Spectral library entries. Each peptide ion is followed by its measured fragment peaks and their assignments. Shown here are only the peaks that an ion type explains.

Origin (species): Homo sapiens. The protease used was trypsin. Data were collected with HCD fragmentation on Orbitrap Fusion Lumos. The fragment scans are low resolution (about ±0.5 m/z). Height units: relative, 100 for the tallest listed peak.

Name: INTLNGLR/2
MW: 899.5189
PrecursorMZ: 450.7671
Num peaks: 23
175.1 12 y1
200.1 7 a2
211.1 13 b2-17
228.1 28 b2
288.1 4 y2
311.2 11 b3-18
328.3 9 y3-17 or y6-18^2+
329.2 12 b3
345.2 14 y3
442.0 25 precursor-18^2+
459.3 46 y4
460.3 7 y4 13C
572.4 37 y5
573.4 9 y5 13C
655.4 5 y6-18
656.4 5 y6-17
673.4 100 y6
674.4 23 y6 13C
769.4 22 y7-18
770.4 26 y7-17
771.5 5 y7-17 13C
787.5 78 y7
788.4 20 y7 13C
Probability: 99%

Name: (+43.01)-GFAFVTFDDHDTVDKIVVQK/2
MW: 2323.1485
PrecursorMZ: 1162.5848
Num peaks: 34
120.2 8 imm(F)
147.2 4 y1
248.3 24 b2
257.4 14 y2-18
258.3 21 y2-17
275.4 29 y2
319.4 100 b3
374.5 53 y3
375.5 10 y3 13C
466.4 86 b4
467.4 19 b4 13C
473.5 44 y4
474.5 9 y4 13C
565.5 32 b5
566.4 7 b5 13C
586.6 13 y5
666.5 15 b6
714.7 26 y6
715.8 11 y6 13C
795.7 6 b7-18
829.7 12 y7
830.2 7 y14^2+
880.6 19 y15^2+
928.7 5 y8
930.2 11 y16^2+
1003.7 13 y17^2+
1025.7 6 b9-18
1029.7 14 y9
1112.8 6 y19^2+
1180.6 6 b10
1281.7 24 y11
1282.7 17 y11 13C
1396.8 15 b12
1397.7 12 b12 13C
Probability: 90%